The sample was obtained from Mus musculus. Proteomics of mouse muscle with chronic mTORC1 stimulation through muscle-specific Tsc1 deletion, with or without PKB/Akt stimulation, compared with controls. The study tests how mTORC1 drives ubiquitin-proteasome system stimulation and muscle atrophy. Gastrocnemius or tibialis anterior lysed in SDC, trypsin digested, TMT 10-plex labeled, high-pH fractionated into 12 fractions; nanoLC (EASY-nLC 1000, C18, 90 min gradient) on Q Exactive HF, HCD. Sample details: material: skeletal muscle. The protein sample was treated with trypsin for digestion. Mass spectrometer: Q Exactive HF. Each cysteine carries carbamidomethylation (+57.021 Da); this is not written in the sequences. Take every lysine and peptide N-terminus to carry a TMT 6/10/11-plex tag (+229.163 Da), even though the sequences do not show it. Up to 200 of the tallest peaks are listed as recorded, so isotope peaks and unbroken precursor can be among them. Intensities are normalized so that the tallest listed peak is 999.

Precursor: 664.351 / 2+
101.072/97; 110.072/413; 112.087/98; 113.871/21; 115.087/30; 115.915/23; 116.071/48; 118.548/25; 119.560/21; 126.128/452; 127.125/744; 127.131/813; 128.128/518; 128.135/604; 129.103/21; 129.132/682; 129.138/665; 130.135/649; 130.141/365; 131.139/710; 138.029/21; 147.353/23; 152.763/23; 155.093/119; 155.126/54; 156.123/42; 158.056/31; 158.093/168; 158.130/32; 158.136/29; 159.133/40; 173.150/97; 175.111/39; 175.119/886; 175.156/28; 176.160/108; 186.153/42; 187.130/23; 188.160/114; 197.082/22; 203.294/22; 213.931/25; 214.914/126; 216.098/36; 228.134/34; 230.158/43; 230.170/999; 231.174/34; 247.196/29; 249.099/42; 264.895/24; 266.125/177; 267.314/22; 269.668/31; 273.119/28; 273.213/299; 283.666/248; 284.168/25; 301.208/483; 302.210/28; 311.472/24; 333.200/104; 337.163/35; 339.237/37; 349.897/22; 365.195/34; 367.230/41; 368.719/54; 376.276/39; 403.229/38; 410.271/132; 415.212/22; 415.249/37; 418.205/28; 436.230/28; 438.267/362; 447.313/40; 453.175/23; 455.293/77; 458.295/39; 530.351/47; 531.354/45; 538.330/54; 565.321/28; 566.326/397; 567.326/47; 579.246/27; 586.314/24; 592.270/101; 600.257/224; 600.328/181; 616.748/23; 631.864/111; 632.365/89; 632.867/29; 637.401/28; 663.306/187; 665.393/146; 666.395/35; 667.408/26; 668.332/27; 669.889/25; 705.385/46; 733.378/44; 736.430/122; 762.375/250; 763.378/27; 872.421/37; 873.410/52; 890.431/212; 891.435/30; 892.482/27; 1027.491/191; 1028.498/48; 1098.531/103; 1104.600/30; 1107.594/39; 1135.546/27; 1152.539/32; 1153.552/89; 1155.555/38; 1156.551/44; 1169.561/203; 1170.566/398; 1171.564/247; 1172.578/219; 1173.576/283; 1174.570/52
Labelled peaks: y1+ 175.119, y3+ 418.205, y5+ 592.270, y7+ 762.375, y8+ 890.431, y9+ 1027.491, b1+ 301.208, b2+ 438.267, b3+ 566.326, b5+ 736.430, b5++ 368.719, y1-NH3+ 158.093, y2-NH3+ 273.119, y8-H2O+ 872.421, y8-NH3+ 873.410, b6-H2O++ 403.229, b7-H2O+ 892.482, a1+ 273.213, a2+ 410.271, a3+ 538.330, internal-SQ 216.098, internal-QV 228.134, internal-HQ 266.125, internal-HQV 365.195, internal-HQVA 436.230, imm. Q 101.072, imm. H 110.072, imm. R-NH3 112.087, whole tag 230.170, reporter ion 126.128, reporter ion 127.125, reporter ion 127.131, reporter ion 128.128, reporter ion 128.135, reporter ion 129.132, reporter ion 129.138, reporter ion 130.135, reporter ion 130.141, reporter ion 131.139, whole tag 13C 231.174, b1+ 13C 302.210, b3+ 13C 567.326, y7+ 13C 763.378, y8+ 13C 891.435, y9+ 13C 1028.498
Sequences that fit:
1. AHQVASSQDR | 99%
Chemical formula: C51[13C]4H91N18[15N]O19
Calculated mass: 1326.6843 Da
Bond coverage: 6 of 9
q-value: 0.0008
Source protein: eEF1A lysine and N-terminal methyltransferase (Mettl13, Q91YR5)
Location: 183-192
Protein's organism: Mus musculus
Order not fixed by the main ion series: V4-A5, Q8-D9